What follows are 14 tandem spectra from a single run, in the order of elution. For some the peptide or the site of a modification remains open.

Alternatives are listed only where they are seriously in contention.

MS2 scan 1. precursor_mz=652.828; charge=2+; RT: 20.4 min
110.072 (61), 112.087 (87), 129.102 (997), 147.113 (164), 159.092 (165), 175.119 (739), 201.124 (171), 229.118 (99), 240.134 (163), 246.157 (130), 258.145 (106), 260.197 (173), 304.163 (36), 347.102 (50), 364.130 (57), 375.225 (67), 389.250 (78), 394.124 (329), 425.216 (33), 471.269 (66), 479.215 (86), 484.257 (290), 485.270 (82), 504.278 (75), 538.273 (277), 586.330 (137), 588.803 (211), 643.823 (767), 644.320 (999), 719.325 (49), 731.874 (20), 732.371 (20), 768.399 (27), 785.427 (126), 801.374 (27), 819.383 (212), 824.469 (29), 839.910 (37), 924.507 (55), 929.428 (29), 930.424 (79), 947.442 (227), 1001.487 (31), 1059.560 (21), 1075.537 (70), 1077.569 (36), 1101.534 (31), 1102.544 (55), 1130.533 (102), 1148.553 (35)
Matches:
* VEKQEADDTIR picked at isotope +1: 99%
Matched peaks: 112.087 Imm-R-NH3; 175.119 y_1+; 201.124 a_2+; 229.118 b_2+; 389.250 y_3+; 485.270 b_4+; 504.278 y_4+; 538.273 y_9++; 801.374 y_7-H2O+; 819.383 y_7+; 929.428 y_8-H2O+; 930.424 y_8-NH3+; 947.442 y_8+; 1075.537 y_9+

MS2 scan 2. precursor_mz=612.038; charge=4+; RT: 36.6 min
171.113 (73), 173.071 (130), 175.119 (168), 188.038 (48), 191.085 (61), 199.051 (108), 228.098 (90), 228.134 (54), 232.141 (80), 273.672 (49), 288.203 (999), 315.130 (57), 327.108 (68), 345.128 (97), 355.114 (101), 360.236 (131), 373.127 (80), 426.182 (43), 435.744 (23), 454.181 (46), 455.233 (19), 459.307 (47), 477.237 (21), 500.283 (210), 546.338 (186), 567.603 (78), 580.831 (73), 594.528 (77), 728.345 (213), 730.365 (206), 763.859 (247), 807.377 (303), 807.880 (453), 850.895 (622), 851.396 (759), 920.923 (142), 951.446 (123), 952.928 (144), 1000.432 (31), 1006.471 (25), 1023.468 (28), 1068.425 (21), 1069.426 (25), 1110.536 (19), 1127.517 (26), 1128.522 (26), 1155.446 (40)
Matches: unassigned

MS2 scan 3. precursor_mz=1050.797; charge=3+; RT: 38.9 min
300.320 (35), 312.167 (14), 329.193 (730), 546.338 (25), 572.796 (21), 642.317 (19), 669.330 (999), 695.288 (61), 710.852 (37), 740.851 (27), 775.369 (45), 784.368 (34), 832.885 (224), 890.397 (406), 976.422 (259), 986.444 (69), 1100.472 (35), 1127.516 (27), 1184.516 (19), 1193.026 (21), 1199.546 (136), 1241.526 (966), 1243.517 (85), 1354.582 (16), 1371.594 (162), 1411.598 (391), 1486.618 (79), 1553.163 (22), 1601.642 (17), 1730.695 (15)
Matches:
* SGR(me2)GGSGVQSSRFEEDDGDVAMNDPQDGPR: 20%
* SGRGGSGVQSSR(me2)FEEDDGDVAMNDPQDGPR: 15%
The peaks do not settle the modification site.
Matched peaks, taking the likeliest candidate: 312.167 b_3-NH3+; 329.193 b_3+; 572.796 b_12++; 669.330 y_6+; 710.852 b_14++; 775.369 b_15++; 784.368 y_7+; 832.885 b_16++; 890.397 b_17++; 976.422 b_19++; 1100.472 y_10+; 1199.546 y_11+; 1241.526 b_24++; 1354.582 y_25++; 1371.594 y_13+; 1411.598 b_27++; 1486.618 y_14+; 1601.642 y_15+; 1730.695 y_16+

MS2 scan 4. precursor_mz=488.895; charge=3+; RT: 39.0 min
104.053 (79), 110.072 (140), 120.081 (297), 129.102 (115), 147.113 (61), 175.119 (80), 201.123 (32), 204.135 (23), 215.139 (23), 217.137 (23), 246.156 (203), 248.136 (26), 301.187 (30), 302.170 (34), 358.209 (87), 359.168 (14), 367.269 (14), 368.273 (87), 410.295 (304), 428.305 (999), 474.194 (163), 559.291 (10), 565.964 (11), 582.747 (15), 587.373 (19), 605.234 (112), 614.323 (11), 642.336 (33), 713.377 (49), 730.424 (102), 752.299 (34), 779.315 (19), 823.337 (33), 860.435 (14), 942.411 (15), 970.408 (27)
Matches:
* RSDDMFAFHGPGK: 99%
Matched peaks: 104.053 Imm-M; 110.072 Imm-H; 120.081 Imm-F; 129.102 y_1-H2O+; 147.113 y_1+; 204.135 y_2+; 248.136 y_5++; 301.187 y_3+; 358.209 y_4+; 359.168 b_3+; 474.194 b_4+; 582.747 b_10++; 605.234 b_5+; 642.336 y_6+; 713.377 y_7+; 752.299 b_6+; 823.337 b_7+; 860.435 y_8+; 942.411 a_8+; 970.408 b_8+

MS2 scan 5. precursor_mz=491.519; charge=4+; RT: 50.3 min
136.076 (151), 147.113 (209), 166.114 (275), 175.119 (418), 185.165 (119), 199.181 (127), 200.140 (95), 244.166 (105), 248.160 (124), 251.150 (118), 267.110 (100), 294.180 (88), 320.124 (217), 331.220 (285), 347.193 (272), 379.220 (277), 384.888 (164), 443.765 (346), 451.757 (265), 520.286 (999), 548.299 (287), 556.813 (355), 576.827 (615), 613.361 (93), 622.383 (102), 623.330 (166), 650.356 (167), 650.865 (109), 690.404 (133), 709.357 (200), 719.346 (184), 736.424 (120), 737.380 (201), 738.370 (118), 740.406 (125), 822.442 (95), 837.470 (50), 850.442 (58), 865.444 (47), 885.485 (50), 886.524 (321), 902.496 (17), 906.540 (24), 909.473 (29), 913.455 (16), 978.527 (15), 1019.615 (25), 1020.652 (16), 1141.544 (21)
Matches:
* TRSAFSSLQNIPESLRR picked at isotope +1: 85%
Matched peaks: 166.114 y_2++; 175.119 y_1+; 331.220 y_2+; 379.220 y_6++; 548.299 y_9-NH3++; 556.813 y_9++; 719.346 b_7-H2O+; 740.406 y_6-NH3+; 822.442 a_8+; 850.442 b_8+

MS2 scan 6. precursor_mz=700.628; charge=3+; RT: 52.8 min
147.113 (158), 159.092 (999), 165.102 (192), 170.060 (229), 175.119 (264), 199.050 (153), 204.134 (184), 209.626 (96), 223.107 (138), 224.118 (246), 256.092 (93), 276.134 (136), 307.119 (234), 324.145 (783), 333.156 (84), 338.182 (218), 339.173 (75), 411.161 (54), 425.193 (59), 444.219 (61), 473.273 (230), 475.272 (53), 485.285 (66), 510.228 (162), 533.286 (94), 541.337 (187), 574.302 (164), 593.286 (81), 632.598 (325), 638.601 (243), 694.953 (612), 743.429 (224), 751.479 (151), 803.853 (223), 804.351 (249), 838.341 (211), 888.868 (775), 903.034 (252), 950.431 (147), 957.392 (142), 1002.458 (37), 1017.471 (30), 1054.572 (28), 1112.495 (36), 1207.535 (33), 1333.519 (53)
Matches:
* WHTGERPFM(ox)CNWS(-h2o)YCGK: 30%
Matched peaks: 147.113 y_1+; 159.092 Imm-W; 204.134 y_2+; 324.145 b_2+; 425.193 b_3+; 444.219 int(TGER); 638.601 y_16+++; 694.953 precursor-NH3+++; 838.341 y_14++; 888.868 y_15++; 957.392 y_16++; 1333.519 y_11+

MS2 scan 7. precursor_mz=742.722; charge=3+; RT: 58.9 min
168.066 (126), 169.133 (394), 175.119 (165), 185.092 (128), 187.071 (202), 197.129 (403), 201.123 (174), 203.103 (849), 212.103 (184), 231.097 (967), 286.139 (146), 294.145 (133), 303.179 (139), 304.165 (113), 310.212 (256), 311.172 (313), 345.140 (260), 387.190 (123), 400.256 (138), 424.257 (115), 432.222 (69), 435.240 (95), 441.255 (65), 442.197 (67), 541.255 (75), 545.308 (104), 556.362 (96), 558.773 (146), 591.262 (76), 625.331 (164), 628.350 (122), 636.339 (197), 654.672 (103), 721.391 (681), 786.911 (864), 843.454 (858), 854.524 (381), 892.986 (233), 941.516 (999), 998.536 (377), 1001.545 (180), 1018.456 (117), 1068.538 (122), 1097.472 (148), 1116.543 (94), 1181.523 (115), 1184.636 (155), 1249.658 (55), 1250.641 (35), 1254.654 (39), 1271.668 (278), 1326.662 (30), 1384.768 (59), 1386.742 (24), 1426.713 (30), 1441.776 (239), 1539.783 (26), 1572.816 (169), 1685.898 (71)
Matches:
* TENPVIMGLSSQN(deam)GQLRGPVK: 95%
Matched peaks: 169.133 int(PV-CO); 197.129 int(PV); 201.123 int(LS); 203.103 a_2+; 212.103 int(NP); 231.097 b_2+; 310.212 int(PVI); 311.172 int(NPV); 345.140 b_3+; 400.256 y_4+; 424.257 int(NPVI); 441.255 int(PVIM); 442.197 b_4+; 556.362 y_5+; 636.339 y_12++; 721.391 y_14++; 786.911 y_15++; 843.454 y_16++; 854.524 y_8+; 892.986 y_17++; 941.516 y_18++; 998.536 y_19++; 1184.636 y_11+; 1254.654 y_12-NH3+; 1271.668 y_12+; 1441.776 y_14+; 1572.816 y_15+; 1685.898 y_16+

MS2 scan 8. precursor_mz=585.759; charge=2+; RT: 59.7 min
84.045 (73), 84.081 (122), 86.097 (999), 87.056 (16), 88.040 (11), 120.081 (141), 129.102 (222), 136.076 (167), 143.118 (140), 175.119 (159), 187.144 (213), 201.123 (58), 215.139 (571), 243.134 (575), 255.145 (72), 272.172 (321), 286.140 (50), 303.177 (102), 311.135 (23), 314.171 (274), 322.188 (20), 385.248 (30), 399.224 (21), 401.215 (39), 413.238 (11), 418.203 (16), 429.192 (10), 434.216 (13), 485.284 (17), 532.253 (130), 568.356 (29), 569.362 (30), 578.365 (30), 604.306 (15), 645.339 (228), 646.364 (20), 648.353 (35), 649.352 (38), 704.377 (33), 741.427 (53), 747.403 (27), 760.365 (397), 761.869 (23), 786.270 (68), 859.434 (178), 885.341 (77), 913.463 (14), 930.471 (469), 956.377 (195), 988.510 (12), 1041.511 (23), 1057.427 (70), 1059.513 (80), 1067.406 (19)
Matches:
* LTAVCM(ox)E(-h2o)CFR: 85%
Matched peaks: 86.097 Imm-L/I; 120.081 Imm-F; 175.119 y_1+; 187.144 a_2+; 215.139 b_2+; 322.188 y_2+; 385.248 b_4+; 786.270 y_6+; 885.341 y_7+; 956.377 y_8+; 1057.427 y_9+

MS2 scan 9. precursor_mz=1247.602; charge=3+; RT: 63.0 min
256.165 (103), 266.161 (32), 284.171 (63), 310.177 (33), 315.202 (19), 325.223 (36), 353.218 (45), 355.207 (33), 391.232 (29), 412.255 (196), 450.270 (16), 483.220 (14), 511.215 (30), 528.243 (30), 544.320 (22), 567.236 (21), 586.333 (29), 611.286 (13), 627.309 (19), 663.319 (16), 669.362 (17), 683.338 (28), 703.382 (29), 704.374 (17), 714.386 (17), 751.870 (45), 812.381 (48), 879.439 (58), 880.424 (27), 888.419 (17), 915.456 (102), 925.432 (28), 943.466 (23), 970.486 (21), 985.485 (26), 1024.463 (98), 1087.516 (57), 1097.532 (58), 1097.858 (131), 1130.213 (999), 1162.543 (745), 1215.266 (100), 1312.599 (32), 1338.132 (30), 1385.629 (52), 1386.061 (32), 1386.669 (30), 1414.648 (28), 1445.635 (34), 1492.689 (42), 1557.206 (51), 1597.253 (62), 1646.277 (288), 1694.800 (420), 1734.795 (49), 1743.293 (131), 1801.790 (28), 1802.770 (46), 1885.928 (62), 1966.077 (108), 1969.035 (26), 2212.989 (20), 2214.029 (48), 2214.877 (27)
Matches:
* AAIPPPVYEEPDRPRS(ph)PTGPSNSFLANMGGTVAHK: 55%
Matched peaks: 256.165 b_3+; 266.161 y_2-H2O+; 284.171 y_2+; 325.223 a_4+; 353.218 b_4+; 355.207 y_3+; 391.232 int(PPPV); 450.270 b_5+; 669.362 y_7+; 683.338 int(PPPVYE); 879.439 b_16-H3PO4++; 943.466 y_19++; 985.485 y_10+; 1162.543 y_32+++; 1597.253 y_30-H3PO4++; 1646.277 y_30++; 1694.800 y_31++; 1734.795 y_32-NH3++; 1743.293 y_32++; 1885.928 y_19+

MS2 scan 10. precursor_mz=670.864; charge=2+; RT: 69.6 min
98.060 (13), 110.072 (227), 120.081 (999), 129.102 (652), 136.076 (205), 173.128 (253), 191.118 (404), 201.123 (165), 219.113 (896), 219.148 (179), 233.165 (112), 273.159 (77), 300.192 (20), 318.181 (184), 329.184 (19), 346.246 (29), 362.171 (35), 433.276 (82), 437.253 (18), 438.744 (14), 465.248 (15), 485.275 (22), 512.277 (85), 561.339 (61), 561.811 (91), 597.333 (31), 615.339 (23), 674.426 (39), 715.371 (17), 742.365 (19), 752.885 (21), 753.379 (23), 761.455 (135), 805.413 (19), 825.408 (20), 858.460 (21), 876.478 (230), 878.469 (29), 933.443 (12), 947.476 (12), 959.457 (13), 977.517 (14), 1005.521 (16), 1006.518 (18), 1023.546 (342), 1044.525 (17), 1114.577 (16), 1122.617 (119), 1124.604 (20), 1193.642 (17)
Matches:
* FAVFDSIQSAKK: 99%
Matched peaks: 120.081 Imm-F; 129.102 y_1-H2O+; 173.128 int(SI-CO); 191.118 a_2+; 201.123 int(SI); 219.113 b_2+; 318.181 b_3+; 329.184 int(SIQ); 346.246 y_3+; 362.171 int(VFD); 433.276 y_4+; 437.253 a_4+; 438.744 y_8++; 465.248 b_4+; 512.277 y_9++; 561.339 y_5+; 561.811 y_10++; 597.333 y_11++; 674.426 y_6+; 761.455 y_7+; 858.460 y_8-H2O+; 876.478 y_8+; 1006.518 y_9-NH3+; 1023.546 y_9+; 1122.617 y_10+; 1193.642 y_11+

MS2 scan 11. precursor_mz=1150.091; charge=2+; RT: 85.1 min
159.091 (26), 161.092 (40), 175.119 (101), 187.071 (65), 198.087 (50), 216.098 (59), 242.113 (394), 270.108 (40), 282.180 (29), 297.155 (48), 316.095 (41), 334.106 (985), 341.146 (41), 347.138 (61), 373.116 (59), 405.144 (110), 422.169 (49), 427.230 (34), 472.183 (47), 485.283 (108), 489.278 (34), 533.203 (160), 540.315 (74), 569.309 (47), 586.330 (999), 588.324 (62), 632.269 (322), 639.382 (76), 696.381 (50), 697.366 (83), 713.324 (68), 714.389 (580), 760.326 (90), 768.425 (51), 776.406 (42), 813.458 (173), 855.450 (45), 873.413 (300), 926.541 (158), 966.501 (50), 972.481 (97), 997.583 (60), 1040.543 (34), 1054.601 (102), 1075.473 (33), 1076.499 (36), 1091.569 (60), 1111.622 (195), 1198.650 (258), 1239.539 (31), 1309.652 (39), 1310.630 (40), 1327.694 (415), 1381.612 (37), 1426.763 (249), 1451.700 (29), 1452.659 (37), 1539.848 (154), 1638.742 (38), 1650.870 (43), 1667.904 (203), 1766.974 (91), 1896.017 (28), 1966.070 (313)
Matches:
* DQM(ox)IQQLQ(deam)PRADLLQDITR: 20%
* DQM(ox)IQQLQPRADLLQ(deam)DITR: 15%
The peaks do not settle the modification site.
Matched peaks, taking the likeliest candidate: 175.119 y_1+; 216.098 a_2+; 373.116 b_3-H2O+; 632.269 b_5+; 760.326 b_6+; 873.413 b_7+; 1426.763 y_12+; 1539.848 y_13+; 1650.870 y_14-NH3+; 1667.904 y_14+

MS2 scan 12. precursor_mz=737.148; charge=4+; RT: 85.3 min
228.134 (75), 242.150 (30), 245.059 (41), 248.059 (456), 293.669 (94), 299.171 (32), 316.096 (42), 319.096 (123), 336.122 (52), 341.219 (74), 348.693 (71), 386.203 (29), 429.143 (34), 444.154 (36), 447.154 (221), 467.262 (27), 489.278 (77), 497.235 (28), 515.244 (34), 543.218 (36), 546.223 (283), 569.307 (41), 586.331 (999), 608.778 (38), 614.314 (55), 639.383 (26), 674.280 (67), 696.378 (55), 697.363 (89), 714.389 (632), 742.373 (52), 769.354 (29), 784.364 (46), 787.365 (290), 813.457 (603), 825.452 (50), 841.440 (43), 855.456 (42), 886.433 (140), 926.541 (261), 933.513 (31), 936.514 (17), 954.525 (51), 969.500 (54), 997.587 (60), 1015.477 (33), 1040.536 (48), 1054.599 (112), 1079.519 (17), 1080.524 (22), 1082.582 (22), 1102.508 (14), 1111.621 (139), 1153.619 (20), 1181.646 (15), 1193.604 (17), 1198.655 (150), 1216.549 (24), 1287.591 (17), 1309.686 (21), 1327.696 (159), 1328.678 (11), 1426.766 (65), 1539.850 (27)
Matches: no peptide assigned

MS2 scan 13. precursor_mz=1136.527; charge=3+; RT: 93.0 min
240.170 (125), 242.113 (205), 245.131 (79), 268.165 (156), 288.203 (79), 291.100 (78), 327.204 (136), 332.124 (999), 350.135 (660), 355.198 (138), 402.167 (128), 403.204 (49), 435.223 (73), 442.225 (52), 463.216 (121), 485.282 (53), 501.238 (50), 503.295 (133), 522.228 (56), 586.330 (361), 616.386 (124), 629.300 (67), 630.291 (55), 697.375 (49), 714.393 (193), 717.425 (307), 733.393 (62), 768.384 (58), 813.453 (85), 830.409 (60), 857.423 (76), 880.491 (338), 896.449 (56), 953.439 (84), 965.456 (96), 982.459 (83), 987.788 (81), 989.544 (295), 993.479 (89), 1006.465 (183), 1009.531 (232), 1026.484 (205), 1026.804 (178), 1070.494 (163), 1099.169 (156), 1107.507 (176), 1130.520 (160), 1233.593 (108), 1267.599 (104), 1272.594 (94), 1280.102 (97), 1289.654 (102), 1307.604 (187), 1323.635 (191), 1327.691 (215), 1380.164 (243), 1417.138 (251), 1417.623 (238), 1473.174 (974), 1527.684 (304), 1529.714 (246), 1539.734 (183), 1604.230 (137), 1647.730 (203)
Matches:
* DSFIGENSRTCM(ox)IAMISPGIS(-h2o)SCEYTLNTLR: 15%
* DSFIGENSRTCM(ox)IAMISPGISS(-h2o)CEYTLNTLR: 15%
* DSFIGENSRTCMIAM(ox)ISPGIS(-h2o)SCEYTLNTLR: 10%
The peaks do not settle the modification site.
Matched peaks, taking the likeliest candidate: 242.113 int(SPG); 245.131 int(MI); 268.165 int(PGI); 288.203 y_2+; 332.124 b_3-H2O+; 350.135 b_3+; 355.198 int(ISPG); 403.204 int(AMIS); 435.223 a_4+; 463.216 b_4+; 485.282 y_4-H2O+; 503.295 y_4+; 616.386 y_5+; 717.425 y_6+; 768.384 y_14++; 880.491 y_7+; 1006.465 b_9+; 1009.531 y_8+; 1070.494 b_20++; 1107.507 b_10+; 1130.520 precursor-H2O+++; 1380.164 y_25++; 1473.174 y_27++; 1529.714 y_28++

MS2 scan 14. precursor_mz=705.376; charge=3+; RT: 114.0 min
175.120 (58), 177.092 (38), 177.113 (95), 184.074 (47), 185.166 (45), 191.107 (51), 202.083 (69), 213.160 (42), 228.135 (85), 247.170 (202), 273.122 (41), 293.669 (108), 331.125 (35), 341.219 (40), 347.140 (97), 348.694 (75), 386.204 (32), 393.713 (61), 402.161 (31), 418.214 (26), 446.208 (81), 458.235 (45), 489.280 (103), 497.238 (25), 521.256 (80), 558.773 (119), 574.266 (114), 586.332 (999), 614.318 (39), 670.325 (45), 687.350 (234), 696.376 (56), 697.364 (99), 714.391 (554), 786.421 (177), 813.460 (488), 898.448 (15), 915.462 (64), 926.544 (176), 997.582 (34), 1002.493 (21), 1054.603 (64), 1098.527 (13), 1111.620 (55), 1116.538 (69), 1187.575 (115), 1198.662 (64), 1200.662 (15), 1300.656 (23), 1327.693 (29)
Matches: unidentified

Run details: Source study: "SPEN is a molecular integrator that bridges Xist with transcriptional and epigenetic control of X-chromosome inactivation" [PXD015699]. The sample comes from Mus musculus. enzyme=trypsin. Acquired on Q Exactive HF-X with HCD.